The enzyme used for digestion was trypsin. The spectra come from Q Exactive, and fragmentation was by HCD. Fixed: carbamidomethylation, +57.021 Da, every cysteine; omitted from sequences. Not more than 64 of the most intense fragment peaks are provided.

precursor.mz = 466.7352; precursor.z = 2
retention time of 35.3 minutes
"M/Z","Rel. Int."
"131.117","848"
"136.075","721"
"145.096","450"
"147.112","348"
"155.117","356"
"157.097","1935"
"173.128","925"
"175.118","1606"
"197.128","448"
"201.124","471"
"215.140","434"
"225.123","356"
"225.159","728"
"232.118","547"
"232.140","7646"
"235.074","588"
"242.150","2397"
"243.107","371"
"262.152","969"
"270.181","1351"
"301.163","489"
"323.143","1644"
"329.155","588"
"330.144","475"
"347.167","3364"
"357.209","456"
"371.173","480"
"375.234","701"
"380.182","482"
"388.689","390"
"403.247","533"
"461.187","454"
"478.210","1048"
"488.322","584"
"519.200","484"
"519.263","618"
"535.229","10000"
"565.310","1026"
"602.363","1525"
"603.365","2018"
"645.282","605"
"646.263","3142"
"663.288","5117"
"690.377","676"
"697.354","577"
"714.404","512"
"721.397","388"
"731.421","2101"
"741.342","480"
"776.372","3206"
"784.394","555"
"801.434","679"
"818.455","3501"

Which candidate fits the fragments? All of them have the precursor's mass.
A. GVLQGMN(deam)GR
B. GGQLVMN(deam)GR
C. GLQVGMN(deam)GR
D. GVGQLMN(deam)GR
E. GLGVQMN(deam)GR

A, peptide GVLQGMN(deam)GR. The matched b and y ions number 10 for A, 5 for B, 5 for C, 7 for D and 4 for E.

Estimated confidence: 99%
Matched peaks: b2 (157.097), y1 (175.118), y2 (232.140), internal-LQ (242.150), b3 (270.181), y3-H2O (329.155), y3-NH3 (330.144), y3 (347.167), y7 2+ (388.689), y4 (478.210), y5 (535.229), y6-NH3 (646.263), y6 (663.288), y7 (776.372)